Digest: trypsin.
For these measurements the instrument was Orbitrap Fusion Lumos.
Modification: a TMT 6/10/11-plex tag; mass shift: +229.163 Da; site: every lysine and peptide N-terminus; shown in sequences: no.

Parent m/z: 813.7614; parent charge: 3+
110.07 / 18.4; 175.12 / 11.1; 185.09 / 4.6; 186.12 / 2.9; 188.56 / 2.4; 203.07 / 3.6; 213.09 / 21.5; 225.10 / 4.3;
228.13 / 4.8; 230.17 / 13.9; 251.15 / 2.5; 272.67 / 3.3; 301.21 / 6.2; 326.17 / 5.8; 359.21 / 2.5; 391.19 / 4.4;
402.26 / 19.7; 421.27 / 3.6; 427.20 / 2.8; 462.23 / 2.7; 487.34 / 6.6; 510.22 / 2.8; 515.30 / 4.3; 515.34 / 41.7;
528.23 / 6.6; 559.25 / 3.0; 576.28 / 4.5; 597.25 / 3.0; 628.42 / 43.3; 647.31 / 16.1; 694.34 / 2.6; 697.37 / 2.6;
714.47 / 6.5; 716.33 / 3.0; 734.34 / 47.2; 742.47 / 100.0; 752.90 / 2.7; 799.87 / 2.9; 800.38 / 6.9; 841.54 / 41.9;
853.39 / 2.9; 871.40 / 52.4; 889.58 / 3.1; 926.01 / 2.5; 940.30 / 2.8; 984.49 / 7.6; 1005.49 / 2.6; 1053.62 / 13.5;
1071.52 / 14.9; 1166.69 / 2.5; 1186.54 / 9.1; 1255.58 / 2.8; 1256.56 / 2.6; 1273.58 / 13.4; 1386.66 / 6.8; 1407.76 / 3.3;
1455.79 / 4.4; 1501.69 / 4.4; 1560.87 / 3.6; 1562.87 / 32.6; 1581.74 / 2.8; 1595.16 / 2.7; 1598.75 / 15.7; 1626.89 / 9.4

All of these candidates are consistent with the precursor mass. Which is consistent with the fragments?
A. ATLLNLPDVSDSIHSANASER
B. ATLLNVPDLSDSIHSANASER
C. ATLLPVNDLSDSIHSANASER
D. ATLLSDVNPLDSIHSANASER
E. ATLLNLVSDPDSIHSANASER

It's B: ATLLNVPDLSDSIHSANASER.

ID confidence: secure, 99%
Matched peaks: 742.47 [b5], 871.40 [y8], 734.34 [y7], 628.42 [b4], 841.54 [b6], 515.34 [b3], 213.09 [int(PD)], 402.26 [b2], 110.07 [H immonium], 647.31 [y6], 1598.75 [y15], 1071.52 [y10], 230.17 [intact tag], 1053.62 [b8], 1273.58 [y12], 175.12 [y1], 1186.54 [y11], 984.49 [y9], 1386.66 [y13], 528.23 [int(PDLSD)], 487.34 [a3], 714.47 [a5], 301.21 [b1], 326.17 [int(PDL)], 228.13 [int(LN)], 185.09 [int(PD-CO)], 576.28 [y5], 391.19 [y3], 1455.79 [b12], 1501.69 [y14], 225.10 [int(HS)], 203.07 [int(SD)], 716.33 [y7-H2O], 559.25 [y5-NH3], 853.39 [y8-H2O], 799.87 [y15++], 1255.58 [y12-H2O], 427.20 [y8-H2O++], 462.23 [y4], 1256.56 [y12-NH3], 251.15 [int(IH)], 1166.69 [b9]